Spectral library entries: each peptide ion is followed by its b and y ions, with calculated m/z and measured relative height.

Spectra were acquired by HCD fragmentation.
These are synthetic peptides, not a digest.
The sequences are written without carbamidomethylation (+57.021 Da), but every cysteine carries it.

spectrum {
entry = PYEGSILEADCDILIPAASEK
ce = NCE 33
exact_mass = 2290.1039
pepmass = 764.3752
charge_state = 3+
mass/charge|Relative|Ion
147.113|0.05|y1
261.123|0.05|b2
276.155|0.03|y2
301.661|0.07|y6(2+)
363.187|0.11|y3
390.166|0.10|b3
434.225|0.10|y4
447.187|0.08|b4
505.262|0.06|y5
534.219|0.08|b5
602.314|1.00|y6
647.304|0.12|b6
715.398|0.30|y7
760.388|0.14|b7
828.483|0.29|y8
889.430|0.11|b8
941.567|0.04|y9
960.467|0.06|b9
1056.594|0.05|y10
1075.494|0.06|b10
1216.624|0.02|y11
1235.525|0.01|b11
1331.651|0.02|y12
1350.552|0.24|b12
1463.636|0.04|b13
1576.720|0.01|b14
}

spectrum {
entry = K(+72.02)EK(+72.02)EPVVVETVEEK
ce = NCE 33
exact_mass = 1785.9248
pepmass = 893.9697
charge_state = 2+
mass/charge|Relative|Ion
147.113|0.57|y1
330.166|1.00|b2
530.282|0.83|b3
605.314|0.29|y5
734.357|0.46|y6
833.425|0.58|y7
1128.615|0.63|y10
}

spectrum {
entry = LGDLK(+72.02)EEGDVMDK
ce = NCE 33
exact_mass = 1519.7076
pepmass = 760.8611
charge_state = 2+
mass/charge|Relative|Ion
147.113|0.18|y1
171.113|0.12|b2
262.140|0.30|y2
286.140|1.00|b3
393.180|0.35|y3
399.224|0.08|b4
492.249|0.22|y4
561.753|0.10|y9(2+)
599.340|0.06|b5
607.276|0.06|y5
664.297|0.36|y6
793.340|0.50|y7
922.382|0.96|y8
1122.498|0.74|y9
1235.582|0.10|y10
1350.609|0.08|y11
1407.631|0.24|y12
}